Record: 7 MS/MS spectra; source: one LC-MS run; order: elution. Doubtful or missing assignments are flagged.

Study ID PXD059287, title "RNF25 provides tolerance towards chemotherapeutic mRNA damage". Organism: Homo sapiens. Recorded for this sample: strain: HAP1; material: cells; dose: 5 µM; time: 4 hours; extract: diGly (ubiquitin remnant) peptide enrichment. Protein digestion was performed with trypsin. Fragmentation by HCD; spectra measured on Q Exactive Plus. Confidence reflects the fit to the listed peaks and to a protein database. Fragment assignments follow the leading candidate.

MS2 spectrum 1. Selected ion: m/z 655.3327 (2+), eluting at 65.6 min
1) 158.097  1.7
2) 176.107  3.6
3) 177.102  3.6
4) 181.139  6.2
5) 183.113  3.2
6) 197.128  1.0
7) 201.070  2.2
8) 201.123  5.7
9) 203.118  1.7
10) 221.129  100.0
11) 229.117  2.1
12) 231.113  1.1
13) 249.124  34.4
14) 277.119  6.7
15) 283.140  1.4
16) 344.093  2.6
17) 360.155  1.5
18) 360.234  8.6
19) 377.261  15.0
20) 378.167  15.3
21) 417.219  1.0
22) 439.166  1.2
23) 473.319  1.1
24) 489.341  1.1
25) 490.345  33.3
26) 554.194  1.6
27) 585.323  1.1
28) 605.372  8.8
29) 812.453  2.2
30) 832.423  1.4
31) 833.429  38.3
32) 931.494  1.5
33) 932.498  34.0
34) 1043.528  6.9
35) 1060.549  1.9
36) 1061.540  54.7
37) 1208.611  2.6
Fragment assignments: 181.139 is y1 | 377.261 is y3 | 490.345 is y4 | 605.372 is y5 | 833.429 is y6 | 417.219 is y6++ | 932.498 is y7 | 1061.540 is y8 | 1208.611 is y9 | 249.124 is b2 | 378.167 is b3 | 360.234 is y3-NH3 | 473.319 is y4-NH3 | 1043.528 is y8-H2O | 231.113 is b2-H2O | 360.155 is b3-H2O | 221.129 is a2 | 197.128 is int(PV) | 201.123 is int(EV-CO) | 229.117 is int(EV) | 277.119 is int(FE) | 344.093 is int(C[+125.0477]D)
Putative peptide: TFEVC[+125.0477]DLPVR[+6.0201]
Certainty: fairly confident, 90%
Competing matches: none

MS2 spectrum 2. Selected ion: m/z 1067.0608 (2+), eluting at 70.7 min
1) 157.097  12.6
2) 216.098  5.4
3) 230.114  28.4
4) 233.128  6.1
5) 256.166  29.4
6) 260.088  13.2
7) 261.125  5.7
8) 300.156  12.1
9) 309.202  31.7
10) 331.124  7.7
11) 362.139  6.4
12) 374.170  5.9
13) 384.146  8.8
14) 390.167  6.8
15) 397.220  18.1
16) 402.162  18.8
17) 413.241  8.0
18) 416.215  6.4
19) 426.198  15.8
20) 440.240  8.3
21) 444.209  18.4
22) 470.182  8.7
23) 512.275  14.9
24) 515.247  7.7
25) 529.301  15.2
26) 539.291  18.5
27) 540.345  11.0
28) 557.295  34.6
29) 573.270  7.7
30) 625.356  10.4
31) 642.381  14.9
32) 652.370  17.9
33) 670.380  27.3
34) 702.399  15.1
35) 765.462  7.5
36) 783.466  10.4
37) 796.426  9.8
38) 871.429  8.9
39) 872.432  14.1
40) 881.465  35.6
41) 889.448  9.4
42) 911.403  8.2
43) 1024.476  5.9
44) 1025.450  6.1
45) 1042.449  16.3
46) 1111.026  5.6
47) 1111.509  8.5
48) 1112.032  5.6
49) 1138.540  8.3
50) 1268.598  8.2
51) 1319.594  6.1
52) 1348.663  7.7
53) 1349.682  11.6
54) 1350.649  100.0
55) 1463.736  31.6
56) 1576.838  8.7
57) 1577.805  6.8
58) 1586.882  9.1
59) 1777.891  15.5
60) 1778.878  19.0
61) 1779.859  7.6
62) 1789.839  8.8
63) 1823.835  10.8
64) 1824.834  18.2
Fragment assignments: 309.202 is y3 | 440.240 is y4 | 881.465 is y9 | 1350.649 is y13 | 1463.736 is y14 | 1576.838 is y15 | 444.209 is b5 | 557.295 is b6 | 670.380 is b7 | 783.466 is b8 | 1349.682 is b13 | 426.198 is b5-H2O | 539.291 is b6-H2O | 652.370 is b7-H2O | 765.462 is b8-H2O | 416.215 is a5 | 529.301 is a6 | 642.381 is a7 | 300.156 is int(LGE) | 413.241 is int(LGEL) | 573.270 is int(PGSSIM)
Putative peptide: SGLGELILPENEPGSSIMPGK[+8.0142]
Certainty: fairly confident, 90%
Competing matches: none
Mods: a heavy SILAC label on K21; Calculated mass: 2132.0915 Da; Order not fixed by the main ion series: S1-E5, P9-E12, G14-I17, P19-K21

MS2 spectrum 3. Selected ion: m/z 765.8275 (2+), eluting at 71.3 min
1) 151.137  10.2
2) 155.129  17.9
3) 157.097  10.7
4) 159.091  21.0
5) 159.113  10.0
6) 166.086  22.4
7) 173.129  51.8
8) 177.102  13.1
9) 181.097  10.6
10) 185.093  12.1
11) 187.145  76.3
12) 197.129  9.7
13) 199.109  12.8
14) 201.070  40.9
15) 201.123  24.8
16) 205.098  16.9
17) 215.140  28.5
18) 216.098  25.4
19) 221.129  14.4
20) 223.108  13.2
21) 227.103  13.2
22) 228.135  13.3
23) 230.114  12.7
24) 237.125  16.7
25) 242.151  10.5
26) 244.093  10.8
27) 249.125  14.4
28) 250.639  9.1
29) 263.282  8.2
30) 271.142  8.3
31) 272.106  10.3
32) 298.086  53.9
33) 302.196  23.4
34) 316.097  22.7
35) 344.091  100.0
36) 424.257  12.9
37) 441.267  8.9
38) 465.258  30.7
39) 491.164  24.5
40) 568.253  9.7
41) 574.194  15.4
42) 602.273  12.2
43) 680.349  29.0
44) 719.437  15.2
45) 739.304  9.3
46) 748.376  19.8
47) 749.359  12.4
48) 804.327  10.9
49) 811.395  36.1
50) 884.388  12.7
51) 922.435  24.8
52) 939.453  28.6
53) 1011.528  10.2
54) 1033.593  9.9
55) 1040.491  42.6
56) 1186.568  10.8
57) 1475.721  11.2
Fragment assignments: 155.129 is y1 | 302.196 is y2 | 465.258 is y3 | 680.349 is y5 | 811.395 is y6 | 939.453 is y7 | 1040.491 is y8 | 344.091 is b2 | 491.164 is b3 | 922.435 is y7-NH3 | 574.194 is b4-H2O | 201.070 is a1 | 316.097 is a2
Putative peptide: C[+125.0477]DFTQMSQYFK[+8.0142]
Certainty: fairly confident, 90%
Competing matches: none

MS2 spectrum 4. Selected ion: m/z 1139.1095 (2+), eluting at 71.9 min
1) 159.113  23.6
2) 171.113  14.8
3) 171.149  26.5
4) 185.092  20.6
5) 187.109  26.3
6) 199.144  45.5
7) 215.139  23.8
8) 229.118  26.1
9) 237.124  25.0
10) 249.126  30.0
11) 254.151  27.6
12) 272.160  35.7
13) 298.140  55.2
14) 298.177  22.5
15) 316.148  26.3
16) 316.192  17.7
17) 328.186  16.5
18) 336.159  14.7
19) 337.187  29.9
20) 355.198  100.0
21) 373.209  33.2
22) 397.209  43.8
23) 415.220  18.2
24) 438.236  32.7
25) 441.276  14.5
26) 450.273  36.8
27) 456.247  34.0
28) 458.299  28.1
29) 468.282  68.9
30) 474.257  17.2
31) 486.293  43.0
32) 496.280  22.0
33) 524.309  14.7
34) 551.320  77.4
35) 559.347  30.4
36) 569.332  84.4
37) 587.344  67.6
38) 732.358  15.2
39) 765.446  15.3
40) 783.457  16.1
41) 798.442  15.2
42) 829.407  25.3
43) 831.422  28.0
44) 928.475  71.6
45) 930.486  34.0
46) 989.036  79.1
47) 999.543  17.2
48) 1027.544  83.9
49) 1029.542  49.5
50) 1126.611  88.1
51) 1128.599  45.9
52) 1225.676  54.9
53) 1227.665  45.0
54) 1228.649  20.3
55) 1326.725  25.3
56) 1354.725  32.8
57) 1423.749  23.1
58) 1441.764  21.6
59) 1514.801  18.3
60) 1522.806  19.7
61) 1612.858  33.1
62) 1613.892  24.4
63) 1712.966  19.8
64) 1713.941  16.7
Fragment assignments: 249.126 is y2 | 336.159 is y3 | 171.113 is b2 | 272.160 is b3 | 373.209 is b4 | 486.293 is b5 | 587.344 is b6 | 783.457 is b8 | 999.543 is b10 | 1514.801 is b14 | 1613.892 is b15 | 1712.966 is b16 | 254.151 is b3-H2O | 355.198 is b4-H2O | 468.282 is b5-H2O | 569.332 is b6-H2O | 765.446 is b8-H2O | 798.442 is b15-H2O++ | 458.299 is a5 | 559.347 is a6 | 298.177 is int(TPV) | 328.186 is int(VVE) | 415.220 is int(VVES)
Putative peptide: GLTTLTPVSESSK[+114.0429]VVVVESVM with an M+1 precursor
Certainty: confident, 99%
Competing matches: none
Mods: a diglycine remnant of ubiquitin on K13; Calculated mass: 2275.1981 Da; Order not fixed by the main ion series: G1-L2, P7-V8, S9-E10, S11-V14, V17-E18, V20-M21

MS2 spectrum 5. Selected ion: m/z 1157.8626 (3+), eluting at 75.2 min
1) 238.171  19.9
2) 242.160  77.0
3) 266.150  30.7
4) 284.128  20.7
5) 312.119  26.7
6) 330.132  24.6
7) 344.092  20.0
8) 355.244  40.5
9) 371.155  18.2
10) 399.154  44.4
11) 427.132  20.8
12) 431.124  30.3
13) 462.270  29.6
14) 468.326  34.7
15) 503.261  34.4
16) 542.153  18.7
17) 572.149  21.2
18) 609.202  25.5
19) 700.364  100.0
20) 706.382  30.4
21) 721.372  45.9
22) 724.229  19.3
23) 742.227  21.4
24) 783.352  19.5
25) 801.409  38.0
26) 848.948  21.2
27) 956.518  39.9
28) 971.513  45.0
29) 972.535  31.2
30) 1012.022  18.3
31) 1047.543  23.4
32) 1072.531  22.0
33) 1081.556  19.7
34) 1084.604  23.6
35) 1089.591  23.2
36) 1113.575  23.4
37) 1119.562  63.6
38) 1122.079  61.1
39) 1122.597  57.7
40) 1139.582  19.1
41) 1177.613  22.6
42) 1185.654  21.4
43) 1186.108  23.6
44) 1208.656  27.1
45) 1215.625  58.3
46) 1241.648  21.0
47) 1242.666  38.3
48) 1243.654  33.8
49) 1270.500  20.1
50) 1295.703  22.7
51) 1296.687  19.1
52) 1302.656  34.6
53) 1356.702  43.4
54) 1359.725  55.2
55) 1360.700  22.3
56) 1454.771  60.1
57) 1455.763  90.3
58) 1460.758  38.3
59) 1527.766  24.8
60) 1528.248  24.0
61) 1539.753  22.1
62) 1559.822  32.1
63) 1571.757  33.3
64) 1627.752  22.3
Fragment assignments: 242.160 is y2 | 355.244 is y3 | 468.326 is y4 | 1302.656 is y14 | 1359.725 is y15 | 1559.822 is y17 | 848.948 is y18++ | 1122.079 is y23++ | 1186.108 is y24++ | 1242.666 is y25++ | 1356.702 is y26++ | 1528.248 is y28++ | 1571.757 is y29++ | 330.132 is b3 | 1295.703 is y15-CH4SO | 1454.771 is y16-H2O | 1455.763 is y16-NH3 | 1113.575 is y23-NH3++ | 1177.613 is y24-NH3++ | 1539.753 is y29-CH4SO++ | 1627.752 is y30-NH3++ | 312.119 is b3-H2O | 399.154 is b4-H2O | 742.227 is b6-H2O | 344.092 is int(C[+125.0477]D) | 431.124 is int(SC[+125.0477]D) | 572.149 is int(C[+125.0477]DC[+125.0477])
Putative peptide: EAESC[+125.0477]DC[+125.0477]LQGFQLTHSLGGGTGSGM[+15.9949]GTLLISK[+8.0142]
Certainty: leaning, 70%
Competing matches: EAESC[+125.0477]DC[+125.0477]LQGFQLTHSLGGGTGSGM[+15.9949]GTLLLSK[+8.0142] [doubtful, 15%]
Mass alone cannot separate the I and L versions.

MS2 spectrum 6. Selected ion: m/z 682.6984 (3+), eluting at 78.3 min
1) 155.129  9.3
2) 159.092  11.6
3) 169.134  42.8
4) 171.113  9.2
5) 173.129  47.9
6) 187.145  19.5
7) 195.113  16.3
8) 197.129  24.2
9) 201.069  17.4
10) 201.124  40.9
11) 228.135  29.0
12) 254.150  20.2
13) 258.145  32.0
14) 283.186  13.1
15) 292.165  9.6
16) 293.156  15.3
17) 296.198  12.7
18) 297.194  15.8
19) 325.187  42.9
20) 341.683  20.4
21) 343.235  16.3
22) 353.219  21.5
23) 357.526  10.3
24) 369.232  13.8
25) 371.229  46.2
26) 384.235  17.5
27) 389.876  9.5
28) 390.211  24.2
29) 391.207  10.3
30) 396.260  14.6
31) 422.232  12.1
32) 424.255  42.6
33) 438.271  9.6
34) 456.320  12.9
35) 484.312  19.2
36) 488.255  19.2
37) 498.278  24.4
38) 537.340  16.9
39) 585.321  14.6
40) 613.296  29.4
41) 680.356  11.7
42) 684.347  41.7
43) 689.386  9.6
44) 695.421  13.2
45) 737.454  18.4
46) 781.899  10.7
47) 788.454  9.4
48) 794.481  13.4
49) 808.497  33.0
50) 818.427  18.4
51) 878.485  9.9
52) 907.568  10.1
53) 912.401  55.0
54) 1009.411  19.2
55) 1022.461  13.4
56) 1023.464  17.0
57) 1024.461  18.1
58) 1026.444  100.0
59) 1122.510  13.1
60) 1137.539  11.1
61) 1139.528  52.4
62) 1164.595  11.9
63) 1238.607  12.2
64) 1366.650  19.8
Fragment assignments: 155.129 is y1 | 283.186 is y3 | 384.235 is y4 | 498.278 is y5 | 613.296 is y6 | 684.347 is y7 | 912.401 is y8 | 1026.444 is y9 | 1139.528 is y10 | 1238.607 is y11 | 1366.650 is y13 | 781.899 is y15++ | 201.124 is b2 | 371.229 is b4 | 484.312 is b5 | 737.454 is b8 | 808.497 is b9 | 907.568 is b10 | 1009.411 is y9-NH3 | 1122.510 is y10-NH3 | 296.198 is b3-H2O | 353.219 is b4-H2O | 173.129 is a2 | 343.235 is a4 | 456.320 is a5 | 169.134 is int(PV-CO) | 171.113 is int(LG) | 197.129 is int(PV) | 228.135 is int(IN) | 254.150 is int(PVG) | 258.145 is int(SLG) | 325.187 is int(PVGA) | 424.255 is int(PVGAV) | 537.340 is int(PVGAVI)
Putative peptide: ISLGLPVGAVINC[+125.0477]ADNTGAK[+8.0142]
Certainty: fairly confident, 90%
Competing matches: none

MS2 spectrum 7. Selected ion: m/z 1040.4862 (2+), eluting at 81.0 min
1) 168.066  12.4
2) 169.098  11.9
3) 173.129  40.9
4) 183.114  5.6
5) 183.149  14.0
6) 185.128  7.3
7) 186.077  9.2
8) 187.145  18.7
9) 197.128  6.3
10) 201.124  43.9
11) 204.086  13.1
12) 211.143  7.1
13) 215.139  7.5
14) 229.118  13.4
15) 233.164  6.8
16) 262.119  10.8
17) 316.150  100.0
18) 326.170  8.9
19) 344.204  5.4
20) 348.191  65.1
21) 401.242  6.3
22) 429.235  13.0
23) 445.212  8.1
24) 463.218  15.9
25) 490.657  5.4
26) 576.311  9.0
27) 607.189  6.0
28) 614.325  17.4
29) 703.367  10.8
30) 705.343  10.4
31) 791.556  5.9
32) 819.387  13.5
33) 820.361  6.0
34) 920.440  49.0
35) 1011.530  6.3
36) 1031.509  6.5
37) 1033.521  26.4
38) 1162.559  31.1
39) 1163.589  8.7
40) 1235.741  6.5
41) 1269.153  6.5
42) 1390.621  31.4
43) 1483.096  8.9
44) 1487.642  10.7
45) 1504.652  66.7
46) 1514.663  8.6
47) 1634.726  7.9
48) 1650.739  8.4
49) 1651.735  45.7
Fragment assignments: 185.128 is y1 | 348.191 is y2 | 463.218 is y3 | 705.343 is y5 | 819.387 is y6 | 920.440 is y7 | 1033.521 is y8 | 1162.559 is y9 | 1390.621 is y10 | 1504.652 is y11 | 1651.735 is y12 | 201.124 is b2 | 316.150 is b3 | 429.235 is b4 | 445.212 is y3-H2O | 1487.642 is y11-NH3 | 183.114 is b2-H2O | 173.129 is a2 | 401.242 is a4 | 187.145 is int(IT-CO) | 197.128 is int(IT-H2O) | 215.139 is int(IT) | 229.118 is int(LD) | 262.119 is int(FN)
Putative peptide: SLDLFNC[+125.0477]EITNLEDYR[+10.0083]
Certainty: fairly confident, 90%
Competing matches: none